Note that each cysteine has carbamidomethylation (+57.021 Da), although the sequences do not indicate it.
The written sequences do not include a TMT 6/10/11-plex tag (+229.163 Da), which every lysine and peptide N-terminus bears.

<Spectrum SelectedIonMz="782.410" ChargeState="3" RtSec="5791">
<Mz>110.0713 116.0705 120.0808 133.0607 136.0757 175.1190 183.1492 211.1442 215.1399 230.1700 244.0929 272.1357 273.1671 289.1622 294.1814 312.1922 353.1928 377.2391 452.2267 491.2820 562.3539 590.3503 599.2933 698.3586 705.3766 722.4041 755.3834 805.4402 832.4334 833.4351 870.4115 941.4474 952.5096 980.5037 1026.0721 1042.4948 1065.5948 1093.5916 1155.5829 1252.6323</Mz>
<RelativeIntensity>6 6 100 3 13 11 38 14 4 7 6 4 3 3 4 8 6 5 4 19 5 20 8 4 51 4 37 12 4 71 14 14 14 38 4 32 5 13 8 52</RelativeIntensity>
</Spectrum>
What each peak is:
120.0808  F immonium
136.0757  Y immonium
175.1190  y1
183.1492  internal LP-CO
211.1442  internal LP
215.1399  internal IT
230.1700  intact tag
244.0929  internal DQ
272.1357  y2-NH3
289.1622  y2
294.1814  internal PIT-H2O
312.1922  internal PIT
377.2391  b1
452.2267  y3
491.2820  b2
562.3539  a3
590.3503  b3
599.2933  y4
698.3586  y5
705.3766  b4
755.3834  y6
805.4402  a5
833.4351  b5
870.4115  y7
941.4474  y8
952.5096  a6
980.5037  b6
1042.4948  y9
1065.5948  a7
1093.5916  b7
1155.5829  y10
1252.6323  y11
ID: FNVDQFLPITAN[+0.9840]GVFYNR [almost certain]
Formula: C107[13C]4H162N25[15N]O30 | Monoisotopic mass: 2344.2055 Da | Intensity explained: 94% | Measured neutral mass: 2344.208 Da

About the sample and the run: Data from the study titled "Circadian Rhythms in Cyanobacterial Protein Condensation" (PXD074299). The biological source of the sample is Synechococcus elongatus PCC 7942 = FACHB-805. Recorded for this sample: strain: PCC 7942; time: dawn; extract: insoluble pellet fraction. Proteolysis: trypsin. Peptides were fragmented with HCD and the spectra were recorded on Orbitrap Fusion Lumos.